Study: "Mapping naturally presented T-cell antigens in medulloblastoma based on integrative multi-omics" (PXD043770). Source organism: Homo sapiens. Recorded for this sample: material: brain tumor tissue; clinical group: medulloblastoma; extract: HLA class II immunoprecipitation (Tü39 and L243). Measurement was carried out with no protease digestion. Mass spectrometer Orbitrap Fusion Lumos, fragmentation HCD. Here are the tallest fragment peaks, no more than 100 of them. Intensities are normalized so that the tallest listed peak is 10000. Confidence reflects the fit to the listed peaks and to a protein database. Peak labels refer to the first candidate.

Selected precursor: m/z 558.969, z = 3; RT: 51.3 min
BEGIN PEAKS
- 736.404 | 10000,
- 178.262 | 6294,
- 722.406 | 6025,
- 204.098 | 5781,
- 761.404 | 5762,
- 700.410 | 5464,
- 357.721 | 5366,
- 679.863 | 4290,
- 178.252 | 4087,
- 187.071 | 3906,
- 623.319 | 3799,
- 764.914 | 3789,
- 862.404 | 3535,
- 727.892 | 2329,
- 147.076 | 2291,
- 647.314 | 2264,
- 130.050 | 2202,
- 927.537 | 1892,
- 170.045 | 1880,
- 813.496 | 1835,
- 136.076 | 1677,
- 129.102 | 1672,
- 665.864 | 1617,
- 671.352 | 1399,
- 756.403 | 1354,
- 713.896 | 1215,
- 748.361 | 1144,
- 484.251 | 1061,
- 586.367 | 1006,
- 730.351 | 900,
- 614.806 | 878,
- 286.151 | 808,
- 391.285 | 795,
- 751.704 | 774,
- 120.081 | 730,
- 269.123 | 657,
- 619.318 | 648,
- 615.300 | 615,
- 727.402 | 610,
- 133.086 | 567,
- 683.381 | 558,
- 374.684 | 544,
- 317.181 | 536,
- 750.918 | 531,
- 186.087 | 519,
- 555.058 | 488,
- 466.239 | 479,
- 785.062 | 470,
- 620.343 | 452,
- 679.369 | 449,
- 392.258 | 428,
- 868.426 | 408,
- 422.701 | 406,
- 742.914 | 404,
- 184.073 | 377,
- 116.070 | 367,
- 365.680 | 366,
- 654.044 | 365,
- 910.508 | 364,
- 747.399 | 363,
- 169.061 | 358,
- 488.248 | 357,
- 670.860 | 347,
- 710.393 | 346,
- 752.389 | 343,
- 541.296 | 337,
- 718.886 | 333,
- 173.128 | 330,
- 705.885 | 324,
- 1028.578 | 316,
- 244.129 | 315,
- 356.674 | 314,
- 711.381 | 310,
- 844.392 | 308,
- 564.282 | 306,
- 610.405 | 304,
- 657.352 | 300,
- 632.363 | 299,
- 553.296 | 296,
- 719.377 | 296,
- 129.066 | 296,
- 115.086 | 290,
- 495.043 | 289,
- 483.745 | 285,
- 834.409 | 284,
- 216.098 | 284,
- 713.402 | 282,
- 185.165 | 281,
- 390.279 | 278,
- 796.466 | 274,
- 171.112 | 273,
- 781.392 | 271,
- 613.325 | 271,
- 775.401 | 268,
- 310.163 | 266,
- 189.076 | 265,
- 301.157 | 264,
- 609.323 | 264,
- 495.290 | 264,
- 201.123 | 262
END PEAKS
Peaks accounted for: 129.066: y1-H2O, 130.050: y1-NH3, 136.076: imm(Y), 147.076: y1, 171.112: internal IG, 186.087: y2-H2O, 187.071: y2-NH3, 204.098: y2, 216.098: internal TN, 269.123: b2-NH3, 286.151: b2, 317.181: y3, 365.680: b6-H2O^2, 374.684: b6^2, 422.701: b7-H2O^2, 466.239: b4-H2O, 484.251: b4, 488.248: b8^2, 553.296: prec-NH3^3, 586.367: y5, 614.806: b10-NH3^2, 619.318: a5, 623.319: b10^2, 647.314: b5, 670.860: b11-H2O^2, 671.352: b11-NH3^2, 679.863: b11^2, 683.381: y6-NH3, 700.410: y6, 727.402: b12-H2O^2, 727.892: b12-NH3^2, 730.351: b6-H2O, 736.404: b12^2, 748.361: b6, 756.403: b13-NH3^2, 764.914: b13^2, 796.466: y7-NH3, 813.496: y7, 834.409: a7, 844.392: b7-H2O, 862.404: b7, 910.508: y8-NH3, 927.537: y8, 1028.578: y9
Match: ERPTYTNLNRLIGQ
Confidence in the match: 99%
Runners-up: none close
Mods: none | Chemical formula: C72H119N23O23 | Calculated monoisotopic mass: 1673.8849 Da | Backbone bonds with an ion: 11 of 13